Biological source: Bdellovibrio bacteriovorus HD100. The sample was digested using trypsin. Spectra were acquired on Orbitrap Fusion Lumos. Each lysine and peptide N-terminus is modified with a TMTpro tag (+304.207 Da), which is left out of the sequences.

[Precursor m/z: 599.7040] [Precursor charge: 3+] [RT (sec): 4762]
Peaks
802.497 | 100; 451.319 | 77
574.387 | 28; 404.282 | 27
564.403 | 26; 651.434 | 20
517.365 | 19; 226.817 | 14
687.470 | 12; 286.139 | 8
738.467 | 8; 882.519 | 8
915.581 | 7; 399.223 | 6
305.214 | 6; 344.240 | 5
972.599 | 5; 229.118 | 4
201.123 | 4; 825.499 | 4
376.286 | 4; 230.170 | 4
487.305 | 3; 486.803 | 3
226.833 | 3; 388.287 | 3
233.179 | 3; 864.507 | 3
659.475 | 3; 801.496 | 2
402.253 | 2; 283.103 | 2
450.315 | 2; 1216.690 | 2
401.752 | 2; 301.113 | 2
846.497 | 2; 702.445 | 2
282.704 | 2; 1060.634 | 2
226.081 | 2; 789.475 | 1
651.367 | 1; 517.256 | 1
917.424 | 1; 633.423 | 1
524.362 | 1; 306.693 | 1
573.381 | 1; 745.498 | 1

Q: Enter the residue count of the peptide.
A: 12 residues long.

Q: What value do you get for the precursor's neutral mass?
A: First m/z − 1.00728, then × 3: 1796.090 Da.

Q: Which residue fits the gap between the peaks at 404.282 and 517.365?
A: The observed gap, 113.083, agrees with the residue mass of leucine or isoleucine (L/I), 113.084.

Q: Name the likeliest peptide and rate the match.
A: VIGLDIGSSSIK
Conf.: very strong, 99%

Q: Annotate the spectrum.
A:
SI internal 201.123
LD internal 229.118
y2(2+) 282.704
GLD internal 286.139
cleaved tag 305.214
a1 376.286
IGLD internal 399.223
b1 404.282
y1 451.319
b2 517.365
y2 564.403
b3 574.387
y3-H2O 633.423
y3 651.434
a4 659.475
b4 687.470
y4 738.467
b5 802.497
y5 825.499
y6-H2O 864.507
y6 882.519
b6 915.581
b7 972.599